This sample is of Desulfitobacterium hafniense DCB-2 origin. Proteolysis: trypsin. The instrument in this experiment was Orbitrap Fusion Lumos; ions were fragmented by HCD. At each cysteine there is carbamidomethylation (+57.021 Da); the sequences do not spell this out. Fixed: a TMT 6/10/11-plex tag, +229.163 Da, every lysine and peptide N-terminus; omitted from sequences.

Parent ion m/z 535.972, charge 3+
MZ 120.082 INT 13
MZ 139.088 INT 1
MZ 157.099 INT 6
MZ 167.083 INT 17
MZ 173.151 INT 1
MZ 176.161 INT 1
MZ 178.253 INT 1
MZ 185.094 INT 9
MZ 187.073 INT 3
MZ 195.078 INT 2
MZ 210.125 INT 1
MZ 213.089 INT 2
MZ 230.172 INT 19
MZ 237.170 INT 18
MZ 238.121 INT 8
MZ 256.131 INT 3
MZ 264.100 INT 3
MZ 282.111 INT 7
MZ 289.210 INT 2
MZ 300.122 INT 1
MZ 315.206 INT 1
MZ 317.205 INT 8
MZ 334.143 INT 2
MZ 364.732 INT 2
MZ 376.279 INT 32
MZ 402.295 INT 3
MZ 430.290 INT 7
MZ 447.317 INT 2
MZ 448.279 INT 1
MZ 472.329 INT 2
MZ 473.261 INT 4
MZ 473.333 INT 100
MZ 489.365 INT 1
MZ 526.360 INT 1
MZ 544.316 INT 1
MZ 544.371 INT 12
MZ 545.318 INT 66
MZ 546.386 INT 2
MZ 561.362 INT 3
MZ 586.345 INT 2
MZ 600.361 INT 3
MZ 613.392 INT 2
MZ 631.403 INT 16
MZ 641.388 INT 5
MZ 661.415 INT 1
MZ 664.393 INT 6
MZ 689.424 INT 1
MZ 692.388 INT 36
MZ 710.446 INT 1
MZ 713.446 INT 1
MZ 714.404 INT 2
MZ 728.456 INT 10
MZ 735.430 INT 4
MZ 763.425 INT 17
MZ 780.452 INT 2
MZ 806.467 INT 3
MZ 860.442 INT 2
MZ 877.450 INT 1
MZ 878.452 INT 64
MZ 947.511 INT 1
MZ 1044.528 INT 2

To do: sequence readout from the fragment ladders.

Precursor (3+) at m/z 535.972: neutral mass 1604.894 Da.

y series | from C-terminus | start H2O + H+ (19.018):
y1 376.279: +357.261 = K(+229.16)
y2 473.333: +97.054 = P
y3 544.371: +71.038 = A
y4 631.403: +87.032 = S
y5 728.456: +97.053 = P
Difference between MH+ and the last y ion: 877.45 = a stretch that the mass alone does not identify

b series, N-terminal end first, starting from the mass of a proton (1.007):
b1 317.205: +316.198 = S with the terminal +229.16
b2 430.290: +113.085 = L/I
b3 545.318: +115.028 = D
b4 692.388: +147.070 = F
b5 763.425: +71.037 = A
b6 878.452: +115.027 = D

The peptide in the match is SLDFADPSAPK, at 1604.882 Da by calculation. Caveat: nothing in these steps tells L from I.

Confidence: secure
Identified fragments: 376.279 = y1, 473.333 = y2, 237.170 = y2²⁺, 544.371 = y3, 631.403 = y4, 728.456 = y5, 364.732 = y5²⁺, 317.205 = b1, 430.290 = b2, 545.318 = b3, 692.388 = b4, 763.425 = b5, 878.452 = b6, 526.360 = y3-H2O, 613.392 = y4-H2O, 710.446 = y5-H2O, 860.442 = b6-H2O, 1044.528 = b8-H2O, 289.210 = a1, 402.295 = a2, 664.393 = a4, 735.430 = a5, 157.099 = int PS-CO, 167.083 = int PS-H2O, 185.094 = int PS, 187.073 = int AD, 213.089 = int DP, 238.121 = int PSA-H2O, 256.131 = int PSA, 282.111 = int DPS-H2O, 300.122 = int DPS, 334.143 = int DFA, 120.082 = imm. F, 230.172 = whole tag